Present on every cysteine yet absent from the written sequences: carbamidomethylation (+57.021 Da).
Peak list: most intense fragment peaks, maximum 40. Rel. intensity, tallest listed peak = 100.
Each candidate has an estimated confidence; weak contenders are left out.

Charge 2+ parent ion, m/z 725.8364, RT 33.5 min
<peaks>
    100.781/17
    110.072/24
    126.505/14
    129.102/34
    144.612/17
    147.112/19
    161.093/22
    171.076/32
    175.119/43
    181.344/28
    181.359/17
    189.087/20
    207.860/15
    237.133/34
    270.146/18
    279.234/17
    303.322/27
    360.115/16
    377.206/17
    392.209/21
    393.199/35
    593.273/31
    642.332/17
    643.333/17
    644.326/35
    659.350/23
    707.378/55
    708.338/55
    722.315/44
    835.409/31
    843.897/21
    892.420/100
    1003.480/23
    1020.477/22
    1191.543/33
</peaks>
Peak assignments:
- y1 +K, 147.112
- y5, 593.273
- y6 +E, 722.315
- y7 +I, 835.409
- y8 +G, 892.420
- y9 +Q, 1020.477
- y11 +GN, 1191.543
- b2 +TS, 189.087
- y1-18, 129.102
- b2-18, 171.076
- a2, 161.093
Candidate peptides: {"TSAGNQGIESETEK": "99%"}
Error: -0.1 ppm
Matched intensity: 39%
Neutral mass: 1449.658 Da
Residues whose order the peaks leave open: T1-S2, G4-N5, S10-E13

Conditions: Proteolysis was carried out with trypsin. Peptide fragmentation: HCD.